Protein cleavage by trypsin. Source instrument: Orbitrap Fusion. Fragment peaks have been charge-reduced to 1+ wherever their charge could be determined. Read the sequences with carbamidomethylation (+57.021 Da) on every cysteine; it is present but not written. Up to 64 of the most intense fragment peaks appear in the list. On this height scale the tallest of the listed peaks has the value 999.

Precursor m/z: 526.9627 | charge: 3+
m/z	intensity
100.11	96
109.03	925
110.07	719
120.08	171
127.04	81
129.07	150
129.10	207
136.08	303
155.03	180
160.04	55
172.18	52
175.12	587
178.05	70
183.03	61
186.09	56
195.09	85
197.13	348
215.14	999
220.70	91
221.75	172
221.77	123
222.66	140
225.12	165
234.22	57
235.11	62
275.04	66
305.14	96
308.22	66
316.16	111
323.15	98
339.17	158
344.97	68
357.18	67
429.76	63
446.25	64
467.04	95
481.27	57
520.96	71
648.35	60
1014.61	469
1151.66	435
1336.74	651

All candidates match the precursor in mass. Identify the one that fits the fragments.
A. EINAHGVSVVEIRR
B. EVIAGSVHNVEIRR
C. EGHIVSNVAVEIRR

A = EINAHGVSVVEIRR. Matching the b and y ions to the spectrum gives 7 for A, 2 for B and 2 for C.

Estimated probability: 0.99
Fragment matches: 110.07 = imm(H), 175.12 = y1, 186.09 = internal NA, 195.09 = internal HG, 215.14 = a2, 222.66 = y3++, 225.12 = b2-H2O, 323.15 = internal NAH, 339.17 = b3-H2O, 357.18 = b3, 429.76 = y7++, 520.96 = p-H2O+++, 1014.61 = y9, 1151.66 = y10, 1336.74 = y12